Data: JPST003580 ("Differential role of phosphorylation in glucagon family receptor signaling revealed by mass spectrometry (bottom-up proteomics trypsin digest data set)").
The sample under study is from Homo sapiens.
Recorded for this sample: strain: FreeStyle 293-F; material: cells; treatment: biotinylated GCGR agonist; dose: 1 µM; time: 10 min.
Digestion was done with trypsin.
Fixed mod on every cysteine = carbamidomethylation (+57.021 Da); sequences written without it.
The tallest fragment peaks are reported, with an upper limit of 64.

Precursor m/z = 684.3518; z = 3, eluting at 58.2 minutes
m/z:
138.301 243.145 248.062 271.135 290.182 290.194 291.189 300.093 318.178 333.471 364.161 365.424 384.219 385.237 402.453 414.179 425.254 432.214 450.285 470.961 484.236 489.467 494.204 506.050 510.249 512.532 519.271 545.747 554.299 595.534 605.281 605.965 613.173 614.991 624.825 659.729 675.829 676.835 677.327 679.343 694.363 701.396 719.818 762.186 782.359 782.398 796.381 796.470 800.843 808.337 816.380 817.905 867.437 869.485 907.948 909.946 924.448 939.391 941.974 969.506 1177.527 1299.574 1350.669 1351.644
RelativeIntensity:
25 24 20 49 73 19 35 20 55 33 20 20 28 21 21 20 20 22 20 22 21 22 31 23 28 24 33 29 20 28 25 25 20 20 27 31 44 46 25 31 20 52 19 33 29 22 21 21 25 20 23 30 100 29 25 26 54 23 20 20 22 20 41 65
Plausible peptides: no confident match